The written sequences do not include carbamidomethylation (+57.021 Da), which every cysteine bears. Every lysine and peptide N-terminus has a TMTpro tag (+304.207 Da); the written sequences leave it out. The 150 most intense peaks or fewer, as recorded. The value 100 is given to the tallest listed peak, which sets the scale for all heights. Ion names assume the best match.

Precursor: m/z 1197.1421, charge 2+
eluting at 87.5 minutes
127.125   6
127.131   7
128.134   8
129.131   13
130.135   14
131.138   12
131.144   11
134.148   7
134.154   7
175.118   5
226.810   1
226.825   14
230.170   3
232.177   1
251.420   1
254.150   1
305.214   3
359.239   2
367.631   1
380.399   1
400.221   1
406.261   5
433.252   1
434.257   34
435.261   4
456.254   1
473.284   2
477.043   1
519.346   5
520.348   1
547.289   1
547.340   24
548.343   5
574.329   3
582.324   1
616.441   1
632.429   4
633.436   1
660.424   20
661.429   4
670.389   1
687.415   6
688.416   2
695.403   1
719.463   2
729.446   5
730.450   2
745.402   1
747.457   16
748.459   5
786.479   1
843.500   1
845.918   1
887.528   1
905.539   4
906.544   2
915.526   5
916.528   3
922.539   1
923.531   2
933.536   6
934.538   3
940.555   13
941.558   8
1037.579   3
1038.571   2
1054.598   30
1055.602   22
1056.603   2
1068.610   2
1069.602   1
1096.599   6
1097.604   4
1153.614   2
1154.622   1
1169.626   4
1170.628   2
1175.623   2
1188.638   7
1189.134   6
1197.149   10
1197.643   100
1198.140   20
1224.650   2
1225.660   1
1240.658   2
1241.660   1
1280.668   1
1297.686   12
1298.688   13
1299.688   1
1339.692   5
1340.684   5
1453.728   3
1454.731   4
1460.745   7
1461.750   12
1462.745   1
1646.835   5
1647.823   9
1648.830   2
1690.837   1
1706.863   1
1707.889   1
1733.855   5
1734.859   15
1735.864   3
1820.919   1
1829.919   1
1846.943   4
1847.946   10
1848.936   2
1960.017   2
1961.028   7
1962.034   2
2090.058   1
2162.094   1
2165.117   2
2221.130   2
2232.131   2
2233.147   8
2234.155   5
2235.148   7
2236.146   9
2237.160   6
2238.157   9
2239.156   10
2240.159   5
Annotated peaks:
- y1 +R, 175.12
- y3 +LA, 359.24
- y4 +N, 473.28
- y5 +T, 574.33
- y6 +L, 687.42
- y7 +V, 786.48
- y8 +G, 843.50
- y9 +P, 940.56
- y10 +N, 1054.60
- y11 +D, 1169.63
- y12 +A, 1240.66
- y13 +G, 1297.69
- y14 +Y, 1460.75
- y15 +W, 1646.84
- y16 +S, 1733.86
- y17 +L, 1846.94
- y18 +I, 1960.02
- b1 +E, 434.26
- b2 +I, 547.34
- b3 +L, 660.42
- b4 +S, 747.46
- b5 +W, 933.54
- b6 +Y, 1096.60
- b7 +G, 1153.61
- b8 +A, 1224.65
- b9 +D, 1339.69
- b10 +N, 1453.73
- b13 +PGV, 1706.86
- y4-NH3, 456.25
- y6-NH3, 670.39
- y9-H2O, 922.54
- y9-NH3, 923.53
- y10-NH3, 1037.58
- y13-NH3, 1280.67
- y17-NH3, 1829.92
- b4-H2O, 729.45
- b5-H2O, 915.53
- a1, 406.26
- a2, 519.35
- a3, 632.43
- a4, 719.46
- a5, 905.54
- a6, 1068.61
- precursor-NH3^2, 1188.64
- internal PGV, 254.15
- internal TNLA, 400.22
- internal PGVLTN, 582.32
- intact tag, 305.21
- reporter, 127.13
- reporter, 127.13
- reporter, 128.13
- reporter, 129.13
- reporter, 130.14
- reporter, 131.14
- reporter, 131.14
- reporter, 134.15
- reporter, 134.15
- b1 M+1, 435.26
- a2 M+1, 520.35
- b2 M+1, 548.34
- a3 M+1, 633.44
- b3 M+1, 661.43
- y6 M+1, 688.42
- b4-H2O M+1, 730.45
- b4 M+1, 748.46
- a5 M+1, 906.54
- b5-H2O M+1, 916.53
- b5 M+1, 934.54
- y9 M+1, 941.56
- y10 M+1, 1055.60
- y10 M+2, 1056.60
- b6 M+1, 1097.60
- b7 M+1, 1154.62
- y11 M+1, 1170.63
- precursor-NH3^2 M+1, 1189.13
- b8 M+1, 1225.66
- y12 M+1, 1241.66
- y13 M+1, 1298.69
- y13 M+2, 1299.69
- b9 M+1, 1340.68
- b10 M+1, 1454.73
- y14 M+1, 1461.75
- y14 M+2, 1462.75
Plausible peptides:
  EILSWYGADNPGVLTNLAR (99%)
Modified residues: only the fixed ones; Chemical formula: C102[13C]7H170N26[15N]2O32; Precursor error: -0.6 ppm; Intensity explained: 63%; Source protein: fructose-bisphosphate aldolase (fba, Q6MKP8); Protein positions: 7-25; Residues the ladder does not order: L17-A18

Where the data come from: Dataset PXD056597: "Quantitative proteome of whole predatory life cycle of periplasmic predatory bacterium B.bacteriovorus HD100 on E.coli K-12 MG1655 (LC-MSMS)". Sample origin: Bdellovibrio bacteriovorus HD100. Experimental condition: strain: HD100 and K-12 MG1655; material: cell pellet; genotype: wild type; medium: Ca/HEPES buffer. The protease here was trypsin. Instrument for these spectra: Orbitrap Fusion Lumos.